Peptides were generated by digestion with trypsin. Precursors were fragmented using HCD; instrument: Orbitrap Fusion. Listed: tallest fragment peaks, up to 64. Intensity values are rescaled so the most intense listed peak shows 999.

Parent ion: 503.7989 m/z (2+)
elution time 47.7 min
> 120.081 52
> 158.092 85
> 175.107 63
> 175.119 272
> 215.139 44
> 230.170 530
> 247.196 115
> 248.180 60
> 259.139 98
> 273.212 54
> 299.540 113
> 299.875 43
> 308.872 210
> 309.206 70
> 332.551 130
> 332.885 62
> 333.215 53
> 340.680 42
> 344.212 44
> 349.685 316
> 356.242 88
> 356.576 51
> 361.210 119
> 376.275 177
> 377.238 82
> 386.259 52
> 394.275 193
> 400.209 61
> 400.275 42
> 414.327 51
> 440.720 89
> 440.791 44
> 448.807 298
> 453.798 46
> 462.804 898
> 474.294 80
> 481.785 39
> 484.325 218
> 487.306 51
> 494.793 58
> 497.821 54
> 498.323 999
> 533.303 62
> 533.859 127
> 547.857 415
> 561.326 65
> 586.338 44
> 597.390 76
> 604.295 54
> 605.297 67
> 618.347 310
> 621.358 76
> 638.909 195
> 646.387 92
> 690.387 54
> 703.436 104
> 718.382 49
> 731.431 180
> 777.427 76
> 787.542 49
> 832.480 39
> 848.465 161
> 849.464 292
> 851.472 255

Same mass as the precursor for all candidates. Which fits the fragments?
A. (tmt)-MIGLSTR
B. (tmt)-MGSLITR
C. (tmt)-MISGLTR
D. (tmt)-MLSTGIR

Candidate C.

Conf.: 0.98
Matched peaks: 175.12 y1 | 533.30 y5 | 646.39 y6 | 361.21 b1 | 474.29 b2 | 561.33 b3 | 618.35 b4 | 731.43 b5 | 832.48 b6 | 158.09 y1-NH3 | 259.14 y2-NH3 | 333.22 a1 | 703.44 a5 | 494.79 p-H2O²⁺ | 230.17 whole tag